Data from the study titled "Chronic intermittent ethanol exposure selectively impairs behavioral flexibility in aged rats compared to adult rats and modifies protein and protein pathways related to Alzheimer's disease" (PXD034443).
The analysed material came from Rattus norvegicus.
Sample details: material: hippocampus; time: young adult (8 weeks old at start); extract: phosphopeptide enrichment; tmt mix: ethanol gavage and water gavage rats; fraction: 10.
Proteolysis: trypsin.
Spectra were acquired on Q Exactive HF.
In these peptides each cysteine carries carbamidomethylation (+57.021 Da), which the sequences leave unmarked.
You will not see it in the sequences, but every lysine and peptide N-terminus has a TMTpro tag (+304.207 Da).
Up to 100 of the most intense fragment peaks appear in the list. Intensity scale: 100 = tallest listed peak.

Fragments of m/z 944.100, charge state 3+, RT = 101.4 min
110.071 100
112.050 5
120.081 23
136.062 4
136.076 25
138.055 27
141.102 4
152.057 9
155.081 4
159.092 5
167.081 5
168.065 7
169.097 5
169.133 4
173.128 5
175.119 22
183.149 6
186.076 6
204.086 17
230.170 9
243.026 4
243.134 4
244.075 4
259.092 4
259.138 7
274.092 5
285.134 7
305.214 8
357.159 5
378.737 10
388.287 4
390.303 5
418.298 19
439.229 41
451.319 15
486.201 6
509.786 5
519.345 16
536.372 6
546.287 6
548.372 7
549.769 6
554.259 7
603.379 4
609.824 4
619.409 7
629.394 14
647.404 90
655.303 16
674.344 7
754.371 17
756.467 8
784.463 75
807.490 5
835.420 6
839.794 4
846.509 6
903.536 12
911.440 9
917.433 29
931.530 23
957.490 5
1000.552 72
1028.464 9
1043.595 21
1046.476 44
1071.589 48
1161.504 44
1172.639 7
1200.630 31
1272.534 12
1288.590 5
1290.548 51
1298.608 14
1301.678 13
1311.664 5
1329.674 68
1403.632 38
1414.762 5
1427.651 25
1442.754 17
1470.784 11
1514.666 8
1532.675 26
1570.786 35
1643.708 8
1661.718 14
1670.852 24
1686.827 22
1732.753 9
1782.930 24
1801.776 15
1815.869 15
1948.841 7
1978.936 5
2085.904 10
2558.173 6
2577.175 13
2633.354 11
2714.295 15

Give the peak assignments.
175.119 (y1 +R), 439.229 (y3 +YT), 554.259 (y4 +D), 655.303 (y5 +T), 754.371 (y6 +V), 917.433 (y7 +Y), 1046.476 (y8 +E), 1161.504 (y9 +D), 1290.548 (y10 +E), 1403.632 (y11 +L), 1532.675 (y12 +E), 1661.718 (y13 +E), 1732.753 (y14 +A), 418.298 (b1 +I), 519.345 (b2 +T), 647.404 (b3 +Q), 784.463 (b4 +H), 931.530 (b5 +F), 549.769 (b6^2 +S(+79.97)), 1298.608 (b8 +AE), 1427.651 (b9 +E), 259.138 (y2-NH3), 1028.464 (y8-H2O), 1272.534 (y10-H2O), 1514.666 (y12-H2O), 1643.708 (y13-H2O), 1801.776 (y15-H3PO4), 1948.841 (y16-H3PO4), 2085.904 (y17-H3PO4), 629.394 (b3-H2O), 1000.552 (b6-H3PO4), 1071.589 (b7-H3PO4), 1200.630 (b8-H3PO4), 1329.674 (b9-H3PO4), 1442.754 (b10-H3PO4), 1686.827 (b12-H3PO4), 1815.869 (b13-H3PO4), 1978.936 (b14-H3PO4), 2558.173 (b19-H3PO4), 390.303 (a1), 619.409 (a3), 756.467 (a4), 903.536 (a5), 911.440 (precursor-H3PO4^3), 243.134 (internal-EL), 259.092 (internal-EE), 285.134 (internal-HF), 110.071 (imm. H), 120.081 (imm. F), 136.076 (imm. Y), 305.214 (cleaved tag)

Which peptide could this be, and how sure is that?
ITQHFS(+79.97)AEELEDEYVTDYTR 99%

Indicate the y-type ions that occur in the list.
y1, y3, y4, y5, y6, y7, y8, y9, y10, y11, y12, y13 and y14.